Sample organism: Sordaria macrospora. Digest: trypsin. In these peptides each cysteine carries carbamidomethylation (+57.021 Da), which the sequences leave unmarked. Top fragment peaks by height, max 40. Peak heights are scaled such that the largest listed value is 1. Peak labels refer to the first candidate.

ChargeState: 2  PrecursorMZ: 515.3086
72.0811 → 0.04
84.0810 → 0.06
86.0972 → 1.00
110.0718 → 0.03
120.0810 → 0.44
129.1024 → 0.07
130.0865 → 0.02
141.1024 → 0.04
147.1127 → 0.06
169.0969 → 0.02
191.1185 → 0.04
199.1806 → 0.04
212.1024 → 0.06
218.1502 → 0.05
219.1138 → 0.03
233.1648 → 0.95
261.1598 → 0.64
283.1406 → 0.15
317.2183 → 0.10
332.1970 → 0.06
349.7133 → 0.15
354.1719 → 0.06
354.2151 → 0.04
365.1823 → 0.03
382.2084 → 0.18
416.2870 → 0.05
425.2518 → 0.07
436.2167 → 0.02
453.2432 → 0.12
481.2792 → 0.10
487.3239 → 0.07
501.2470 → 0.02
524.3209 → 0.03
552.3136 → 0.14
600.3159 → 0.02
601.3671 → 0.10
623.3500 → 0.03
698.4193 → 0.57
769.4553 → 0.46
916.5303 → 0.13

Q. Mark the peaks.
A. imm(V) = 72.0811 | imm(K-NH3) = 84.0810 | imm(L/I) = 86.0972 | imm(F) = 120.0810 | y1-H2O+ = 129.1024 | y1-NH3+ = 130.0865 | internal-AP-CO = 141.1024 | y1+ = 147.1127 | internal-AP = 169.0969 | internal-FA-CO = 191.1185 | internal-PN = 212.1024 | y2+ = 218.1502 | internal-FA = 219.1138 | a2+ = 233.1648 | b2+ = 261.1598 | internal-APN = 283.1406 | y3+ = 317.2183 | b3+ = 332.1970 | y7++ = 349.7133 | internal-PNAV = 382.2084 | y4+ = 416.2870 | internal-PNAVV = 481.2792 | y5+ = 487.3239 | internal-PNAVVA = 552.3136 | y6+ = 601.3671 | y7+ = 698.4193 | y8+ = 769.4553 | y9+ = 916.5303

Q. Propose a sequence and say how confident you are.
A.
* IFAPNAVVAK, probability 99%

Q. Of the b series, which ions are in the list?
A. b2 and b3.

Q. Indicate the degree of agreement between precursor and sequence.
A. The calculated m/z is 515.3082, so the error is +0.8 ppm.

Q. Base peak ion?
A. It is imm(L/I) at m/z 86.0972: the immonium ion of leucine or isoleucine.